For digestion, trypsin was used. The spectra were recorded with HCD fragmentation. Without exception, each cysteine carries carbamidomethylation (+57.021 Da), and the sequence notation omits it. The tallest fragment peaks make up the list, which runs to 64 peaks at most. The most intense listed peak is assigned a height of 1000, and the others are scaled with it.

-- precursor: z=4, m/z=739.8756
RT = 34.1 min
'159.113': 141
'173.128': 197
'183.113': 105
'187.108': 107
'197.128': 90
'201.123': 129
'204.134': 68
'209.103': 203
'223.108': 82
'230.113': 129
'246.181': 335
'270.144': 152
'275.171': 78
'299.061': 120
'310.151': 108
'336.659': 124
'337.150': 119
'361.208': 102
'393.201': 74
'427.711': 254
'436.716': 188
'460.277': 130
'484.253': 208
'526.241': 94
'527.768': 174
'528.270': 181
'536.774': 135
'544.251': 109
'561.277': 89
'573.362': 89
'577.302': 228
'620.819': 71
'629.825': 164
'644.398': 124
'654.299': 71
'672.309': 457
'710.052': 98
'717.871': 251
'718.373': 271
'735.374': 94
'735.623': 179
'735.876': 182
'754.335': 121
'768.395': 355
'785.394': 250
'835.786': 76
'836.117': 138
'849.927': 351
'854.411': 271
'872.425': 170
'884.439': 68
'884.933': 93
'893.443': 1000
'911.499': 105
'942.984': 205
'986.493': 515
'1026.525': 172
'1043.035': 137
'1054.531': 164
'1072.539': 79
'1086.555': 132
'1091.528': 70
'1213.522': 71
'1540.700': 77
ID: AHTSFQISLSVSYTGSRSASNMAIVDVK [high]
PTMs: none
Calculated mass: 2955.4760 Da
Precursor error: -0.9 ppm
Matched intensity: 84%
Backbone bonds with an ion: 18 of 27
Neutral mass: 2955.473 Da
Assigned peaks: y2 246.18 | y3 361.21 | y4 460.28 | y5 573.36 | y6 644.40 | y14^2+ 717.87 | y15^2+ 768.40 | y16^2+ 849.93 | y17^2+ 893.44 | y18^2+ 942.98 | y19^2+ 986.49 | y20^2+ 1043.04 | y21^2+ 1086.56 | b2 209.10 | b3 310.15 | b5 544.25 | b6 672.31 | b6^2+ 336.66 | b7 785.39 | b7^2+ 393.20 | b8 872.43 | b8^2+ 436.72 | b10 1072.54 | b10^2+ 536.77 | b12^2+ 629.83 | b21^2+ 1091.53 | y17-H2O^2+ 884.44 | y17-NH3^2+ 884.93 | b5-H2O 526.24 | b6-H2O 654.30 | b8-H2O 854.41 | b8-H2O^2+ 427.71 | b9-H2O^2+ 484.25 | b10-H2O 1054.53 | b10-H2O^2+ 527.77 | b11-H2O^2+ 577.30 | b12-H2O^2+ 620.82 | parent-H2O^4+ 735.37 | parent-NH3^4+ 735.62 | internal SV-CO 159.11 | internal IS-CO 173.13 | internal IS-H2O 183.11 | internal SV 187.11 | internal IS 201.12 | b10-H2O^2+ iso1 528.27 | y14^2+ iso1 718.37 | parent-NH3^4+ iso1 735.88